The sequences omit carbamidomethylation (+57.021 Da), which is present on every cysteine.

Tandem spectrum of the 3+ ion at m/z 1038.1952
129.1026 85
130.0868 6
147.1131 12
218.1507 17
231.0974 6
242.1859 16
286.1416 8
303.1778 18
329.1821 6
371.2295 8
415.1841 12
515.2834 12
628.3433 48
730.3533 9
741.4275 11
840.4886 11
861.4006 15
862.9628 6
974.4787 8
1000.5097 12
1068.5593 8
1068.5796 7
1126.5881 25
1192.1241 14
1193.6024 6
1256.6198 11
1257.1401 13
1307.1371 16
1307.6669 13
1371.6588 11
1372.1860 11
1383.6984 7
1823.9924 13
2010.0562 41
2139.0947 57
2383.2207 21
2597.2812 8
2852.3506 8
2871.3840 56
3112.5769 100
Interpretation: IKEETEMIEGEVVEISIDRPSVNPAEAK, 99%
Formula: C133H222N34O49S; Error: -0.3 ppm; Share of listed intensity explained: 79%; Bond coverage: 15 of 27; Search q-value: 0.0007; Measured neutral mass: 3111.564 Da; Residues the ladder does not order: I1-K2, G10-E11, V13-I15, S16-D18, R19-N23, P24-E26
Explained peaks: prec at 3112.5769, y1-H2O at 129.1026, y20 at 2139.0947, y26 at 2871.3840, y19 at 2010.0562, y21++ at 1126.5881, y22 at 2383.2207, y2 at 218.1507, b2 at 242.1859, y24++ at 1307.1371, b7 at 861.4006, y22++ at 1192.1241, y17 at 1823.9924, y1 at 147.1131, y5 at 515.2834, internal-EGEV at 415.1841, y23++ at 1256.6198, y25++ at 1371.6588, b6 at 730.3533, b3 at 371.2295, b8 at 974.4787, internal-GEV at 286.1416, y10 at 1068.5796, y13 at 1383.6984, y1-NH3 at 130.0868, y3-H2O at 329.1821, y16++ at 862.9628, internal-ET at 231.0974

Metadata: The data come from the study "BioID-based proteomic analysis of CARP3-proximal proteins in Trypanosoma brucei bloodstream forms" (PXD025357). Derived from Trypanosoma brucei. Sample conditions: material: cells; time: bloodstream form. Peptides were generated by digestion with trypsin. Instrument for these spectra: Q Exactive. Processing: isotope clusters collapsed and converted to charge 1; other peaks left as measured.